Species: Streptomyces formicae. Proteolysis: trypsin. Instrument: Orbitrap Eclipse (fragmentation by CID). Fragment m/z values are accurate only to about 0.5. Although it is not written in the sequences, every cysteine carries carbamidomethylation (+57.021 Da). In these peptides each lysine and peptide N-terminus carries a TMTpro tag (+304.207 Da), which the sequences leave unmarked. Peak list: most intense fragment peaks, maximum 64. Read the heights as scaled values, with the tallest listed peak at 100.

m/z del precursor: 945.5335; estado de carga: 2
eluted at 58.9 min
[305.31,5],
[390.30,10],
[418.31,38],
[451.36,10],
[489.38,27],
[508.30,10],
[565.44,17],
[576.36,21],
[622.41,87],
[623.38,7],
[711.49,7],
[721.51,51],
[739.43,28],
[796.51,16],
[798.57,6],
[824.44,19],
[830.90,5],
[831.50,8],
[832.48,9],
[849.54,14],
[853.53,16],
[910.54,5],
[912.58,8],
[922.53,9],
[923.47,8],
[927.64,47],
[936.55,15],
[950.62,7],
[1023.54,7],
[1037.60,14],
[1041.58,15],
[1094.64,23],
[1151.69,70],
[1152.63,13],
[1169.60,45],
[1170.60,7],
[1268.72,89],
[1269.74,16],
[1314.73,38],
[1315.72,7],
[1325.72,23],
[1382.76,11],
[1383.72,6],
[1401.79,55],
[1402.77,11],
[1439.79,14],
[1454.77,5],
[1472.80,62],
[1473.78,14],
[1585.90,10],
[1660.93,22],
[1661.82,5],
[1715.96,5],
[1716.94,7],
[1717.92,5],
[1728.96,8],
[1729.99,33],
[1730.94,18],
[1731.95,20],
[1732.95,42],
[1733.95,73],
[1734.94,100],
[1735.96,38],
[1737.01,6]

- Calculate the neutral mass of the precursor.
  Neutral mass: 1889.052 Da; formula: (m/z − 1.00728) × 2.

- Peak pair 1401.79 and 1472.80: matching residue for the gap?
  Difference 71.01, in line with alanine (A) (residue mass 71.04).

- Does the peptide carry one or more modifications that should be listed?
  Negative.

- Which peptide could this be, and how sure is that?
  LASYGGSTQVGGGK [very high, 99%]

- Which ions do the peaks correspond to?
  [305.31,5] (?),
[390.30,10] (a1),
[418.31,38] (b1),
[451.36,10] (y1),
[489.38,27] (b2),
[508.30,10] (y2),
[565.44,17] (y3),
[576.36,21] (b3),
[622.41,87] (y4),
[623.38,7] (y4 isotope),
[711.49,7] (a4),
[721.51,51] (y5),
[739.43,28] (b4),
[796.51,16] (b5),
[798.57,6] (?),
[824.44,19] (?),
[830.90,5] (?),
[831.50,8] (y6-H2O),
[832.48,9] (y6-NH3),
[849.54,14] (y6),
[853.53,16] (b6),
[910.54,5] (?),
[912.58,8] (a7),
[922.53,9] (b7-H2O),
[923.47,8] (?),
[927.64,47] (?),
[936.55,15] (precursor-H2O^2),
[950.62,7] (y7),
[1023.54,7] (b8-H2O),
[1037.60,14] (y8),
[1041.58,15] (b8),
[1094.64,23] (y9),
[1151.69,70] (y10),
[1152.63,13] (?),
[1169.60,45] (b9),
[1170.60,7] (b9 isotope),
[1268.72,89] (b10),
[1269.74,16] (b10 isotope),
[1314.73,38] (y11),
[1315.72,7] (y11 isotope),
[1325.72,23] (b11),
[1382.76,11] (b12),
[1383.72,6] (?),
[1401.79,55] (y12),
[1402.77,11] (y12 isotope),
[1439.79,14] (b13),
[1454.77,5] (y13-H2O),
[1472.80,62] (y13),
[1473.78,14] (y13 isotope),
[1585.90,10] (?),
[1660.93,22] (?),
[1661.82,5] (?),
[1715.96,5] (?),
[1716.94,7] (?),
[1717.92,5] (?),
[1728.96,8] (?),
[1729.99,33] (?),
[1730.94,18] (?),
[1731.95,20] (?),
[1732.95,42] (?),
[1733.95,73] (?),
[1734.94,100] (?),
[1735.96,38] (?),
[1737.01,6] (?)